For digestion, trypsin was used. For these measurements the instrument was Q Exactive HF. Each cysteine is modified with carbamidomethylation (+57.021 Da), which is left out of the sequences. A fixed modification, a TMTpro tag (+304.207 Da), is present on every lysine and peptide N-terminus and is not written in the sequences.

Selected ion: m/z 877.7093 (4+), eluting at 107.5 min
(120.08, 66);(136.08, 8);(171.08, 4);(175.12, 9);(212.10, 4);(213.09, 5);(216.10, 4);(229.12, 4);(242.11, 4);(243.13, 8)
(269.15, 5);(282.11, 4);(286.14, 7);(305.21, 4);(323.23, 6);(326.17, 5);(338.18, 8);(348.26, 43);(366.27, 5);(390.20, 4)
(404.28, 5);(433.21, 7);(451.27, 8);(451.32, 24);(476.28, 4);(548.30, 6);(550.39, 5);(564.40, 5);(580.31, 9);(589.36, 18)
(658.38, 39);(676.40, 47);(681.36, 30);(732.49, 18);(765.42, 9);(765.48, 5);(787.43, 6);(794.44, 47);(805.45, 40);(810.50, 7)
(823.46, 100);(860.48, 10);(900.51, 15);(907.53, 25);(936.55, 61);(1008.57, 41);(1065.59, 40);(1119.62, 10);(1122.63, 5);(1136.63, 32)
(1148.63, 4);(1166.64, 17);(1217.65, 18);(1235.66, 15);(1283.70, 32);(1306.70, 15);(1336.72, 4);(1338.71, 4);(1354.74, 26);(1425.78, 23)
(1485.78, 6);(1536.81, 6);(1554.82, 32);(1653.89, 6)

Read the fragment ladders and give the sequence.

A neutral mass of 3506.808 Da follows from the precursor at m/z 877.7093 with charge 4+.

Stepping through the y ions from the C-terminus, beginning from water plus a proton (19.018):
y1 175.12: +156.10 = R
y2 338.18: +163.06 = Y
y3 451.27: +113.09 = L/I
y4 580.31: +129.04 = E
y5 681.36: +101.05 = T
y6 794.44: +113.08 = L/I
y7 907.53: +113.09 = L/I
y8 1008.57: +101.04 = T
y9 1136.63: +128.06 = Q
y10 1283.70: +147.07 = F
y11 1354.74: +71.04 = A
y12 1425.78: +71.04 = A
y13 1554.82: +129.04 = E
y14 1653.89: +99.07 = V
Delta (MH+ - last y): 1853.93 = a gap, left open

The b series is read from the N-terminus and starts from a proton (1.007):
b2 476.28: +475.27 = a gap that fits G + N, after taking off the terminal +304.21 (order open)
b3 589.36: +113.08 = L/I
b4 676.40: +87.04 = S
b5 823.46: +147.06 = F
b6 936.55: +113.09 = L/I
b7 1065.59: +129.04 = E
b8 1166.64: +101.05 = T

Between the cleavages of b 1166.64 and y 1653.89, by the precursor mass: 688.29 = a gap, left open

Together the steps give {475.27}LSFLET{688.29}VEAAFQTLLTELYR, with each open stretch written as its mass. I and L are not distinguished.

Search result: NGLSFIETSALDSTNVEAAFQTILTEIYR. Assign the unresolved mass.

(+304.21)-NG accounts for the 475.27 gap (calc. 475.272).
SALDSTN accounts for the 688.29 gap (calc. 688.303).
Peptide mass: 3506.811 Da (calculated).

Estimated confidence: confident, 99%
Fragment annotation:
Imm-F	120.08
Imm-Y	136.08
y1	175.12
int(TN)	216.10
int(LD)	229.12
int(IE)	243.13
whole tag	305.21
y2	338.18
int(FIE)	390.20
y3	451.27
b2	476.28
y4	580.31
b3	589.36
b4-18	658.38
b4	676.40
y5	681.36
y6	794.44
b5-18	805.45
b5	823.46
y7	907.53
b6	936.55
y8	1008.57
b7	1065.59
y9	1136.63
b8-18	1148.63
b8	1166.64
b9-18	1235.66
y10	1283.70
b10-18	1306.70
y11-18	1336.72
y11	1354.74
y12	1425.78
y13-18	1536.81
y13	1554.82
y14	1653.89